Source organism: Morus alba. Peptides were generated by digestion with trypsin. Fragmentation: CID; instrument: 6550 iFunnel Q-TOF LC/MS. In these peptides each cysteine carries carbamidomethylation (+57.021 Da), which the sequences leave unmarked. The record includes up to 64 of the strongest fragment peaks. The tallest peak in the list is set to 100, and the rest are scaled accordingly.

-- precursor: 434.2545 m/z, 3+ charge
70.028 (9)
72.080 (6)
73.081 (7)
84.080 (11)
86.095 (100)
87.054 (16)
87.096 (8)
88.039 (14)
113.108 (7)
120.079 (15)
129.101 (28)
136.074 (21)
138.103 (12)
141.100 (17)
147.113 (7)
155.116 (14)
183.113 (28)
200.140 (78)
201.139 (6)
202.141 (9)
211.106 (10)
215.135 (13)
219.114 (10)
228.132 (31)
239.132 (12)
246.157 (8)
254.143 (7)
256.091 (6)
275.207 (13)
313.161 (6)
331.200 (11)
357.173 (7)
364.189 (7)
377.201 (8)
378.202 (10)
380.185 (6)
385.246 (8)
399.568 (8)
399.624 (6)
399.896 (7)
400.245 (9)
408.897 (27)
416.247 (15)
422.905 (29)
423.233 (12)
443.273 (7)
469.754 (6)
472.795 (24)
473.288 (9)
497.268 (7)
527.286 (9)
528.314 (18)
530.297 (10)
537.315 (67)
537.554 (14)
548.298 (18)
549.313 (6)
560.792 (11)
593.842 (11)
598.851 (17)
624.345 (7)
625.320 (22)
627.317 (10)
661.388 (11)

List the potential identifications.
NIEIGIIGTDKK [secure, 99%]

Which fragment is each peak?
imm L/I	86.10
a_2	200.14
y_10^2	537.32
b_2	228.13
y_1-18	129.10
y_9^2	472.80
y_10-18^2	528.31
y_5	548.30
a_1	87.05
y_8^2	416.25
imm D	88.04
y_2	275.21
y_6	661.39
y_6^2	331.20
imm K-17	84.08
y_5-18	530.30
b_2-17	211.11
b_5	527.29
int. IIGT	385.25
y_1	147.11
b_3	357.17